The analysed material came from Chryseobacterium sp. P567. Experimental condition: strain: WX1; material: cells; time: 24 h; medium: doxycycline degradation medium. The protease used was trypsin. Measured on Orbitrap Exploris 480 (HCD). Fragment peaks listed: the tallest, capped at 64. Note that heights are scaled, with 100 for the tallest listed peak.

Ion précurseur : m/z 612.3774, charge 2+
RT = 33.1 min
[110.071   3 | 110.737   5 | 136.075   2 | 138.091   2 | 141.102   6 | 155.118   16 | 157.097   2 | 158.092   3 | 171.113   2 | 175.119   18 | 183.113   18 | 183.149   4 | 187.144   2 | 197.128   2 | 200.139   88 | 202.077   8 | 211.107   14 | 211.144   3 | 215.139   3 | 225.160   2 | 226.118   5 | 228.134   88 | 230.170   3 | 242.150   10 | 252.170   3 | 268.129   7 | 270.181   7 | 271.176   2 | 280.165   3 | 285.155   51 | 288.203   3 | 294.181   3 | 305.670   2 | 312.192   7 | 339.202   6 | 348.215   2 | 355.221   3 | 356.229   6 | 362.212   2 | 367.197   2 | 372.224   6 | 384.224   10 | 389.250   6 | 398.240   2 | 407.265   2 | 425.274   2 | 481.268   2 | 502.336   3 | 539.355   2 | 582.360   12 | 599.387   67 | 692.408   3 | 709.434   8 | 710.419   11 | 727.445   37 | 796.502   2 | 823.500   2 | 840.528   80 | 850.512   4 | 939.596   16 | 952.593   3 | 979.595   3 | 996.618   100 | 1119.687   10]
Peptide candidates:
#1 NLGVIQPITLR - 99%
Formula: C55H98N16O15
Explained intensity: 87%
Precursor neutral mass: 1222.740 Da
Residues the ladder does not order: N1-L2
Matched peaks:
157.097 internal GV
158.092 y1-NH3
171.113 internal LG
175.119 y1
183.149 internal PI-CO
187.144 internal IT-CO
197.128 internal IT-H2O
200.139 a2
211.107 b2-NH3
211.144 internal PI
215.139 internal IT
226.118 internal QP
228.134 b2
242.150 internal IQ
268.129 b3-NH3
270.181 internal LGV
271.176 y2-NH3
285.155 b3
288.203 y2
294.181 internal PIT-H2O
312.192 internal PIT
339.202 internal IQP
355.221 y6-H2O(2+)
356.229 a4
367.197 b4-NH3
372.224 y3-NH3
384.224 b4
389.250 y3
398.240 internal GVIQ
425.274 internal PITL
502.336 y4
582.360 y5-NH3
599.387 y5
709.434 y6-H2O
710.419 y6-NH3
727.445 y6
823.500 y7-NH3
840.528 y7
939.596 y8
979.595 y9-NH3
996.618 y9